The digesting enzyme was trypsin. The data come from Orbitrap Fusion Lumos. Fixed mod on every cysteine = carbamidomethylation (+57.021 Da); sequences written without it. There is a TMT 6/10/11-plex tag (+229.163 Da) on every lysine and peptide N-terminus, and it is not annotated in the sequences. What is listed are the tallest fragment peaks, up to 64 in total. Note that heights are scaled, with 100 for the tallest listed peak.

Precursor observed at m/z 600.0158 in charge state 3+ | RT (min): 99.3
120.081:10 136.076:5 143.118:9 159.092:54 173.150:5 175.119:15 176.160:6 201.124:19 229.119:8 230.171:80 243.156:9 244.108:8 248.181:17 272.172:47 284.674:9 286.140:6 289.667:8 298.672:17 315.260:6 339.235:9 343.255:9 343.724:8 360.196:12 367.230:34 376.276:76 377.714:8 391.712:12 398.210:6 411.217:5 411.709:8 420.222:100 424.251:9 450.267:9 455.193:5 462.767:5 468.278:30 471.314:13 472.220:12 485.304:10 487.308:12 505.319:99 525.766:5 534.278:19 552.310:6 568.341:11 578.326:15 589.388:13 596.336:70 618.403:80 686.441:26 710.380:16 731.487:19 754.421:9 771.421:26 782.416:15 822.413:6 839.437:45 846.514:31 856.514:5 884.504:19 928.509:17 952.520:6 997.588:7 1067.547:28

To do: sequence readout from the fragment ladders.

The precursor ion (m/z 600.0158, charge 3+) has a neutral mass of 1797.026 Da.

y series, reading in from the C-terminus, initial value water plus a proton (19.018):
y1 376.276: +357.258 = K(+229.16)
y2 505.319: +129.043 = E
y3 618.403: +113.084 = L/I
y4 731.487: +113.084 = L/I
y5 846.514: +115.027 = D
Remaining mass between the last y ion and MH+: 951.52 = residues not identified by this step

b series, N-terminal end first, starting from the mass of a proton (1.007):
b1 367.230: +366.223 = H with the terminal +229.16
b2 468.278: +101.048 = T
b3 596.336: +128.058 = Q
b4 782.416: +186.080 = W
b5 839.437: +57.021 = G
b6 952.520: +113.083 = L/I
b7 1067.547: +115.027 = D

Result: HTQWGIDILEK, 1797.019 Da (calculated). Telling L from I takes more than these masses.

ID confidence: 0.99
Fragment matches: 376.28 (y(1)), 505.32 (y(2)), 618.40 (y(3)), 731.49 (y(4)), 846.51 (y(5)), 367.23 (b(1)), 468.28 (b(2)), 596.34 (b(3)), 298.67 (b(3)^2+), 782.42 (b(4)), 391.71 (b(4)^2+), 839.44 (b(5)), 420.22 (b(5)^2+), 952.52 (b(6)), 1067.55 (b(7)), 534.28 (b(7)^2+), 487.31 (y(2)-18), 450.27 (b(2)-18), 578.33 (b(3)-18), 289.67 (b(3)-18^2+), 822.41 (b(5)-17), 411.22 (b(5)-18^2+), 411.71 (b(5)-17^2+), 525.77 (b(7)-17^2+), 339.24 (a(1)), 568.34 (a(3)), 754.42 (a(4)), 201.12 (int(ID-28)), 229.12 (int(ID)), 244.11 (int(WG)), 286.14 (int(GID)), 472.22 (int(WGID)), 159.09 (imm W), 230.17 (whole tag)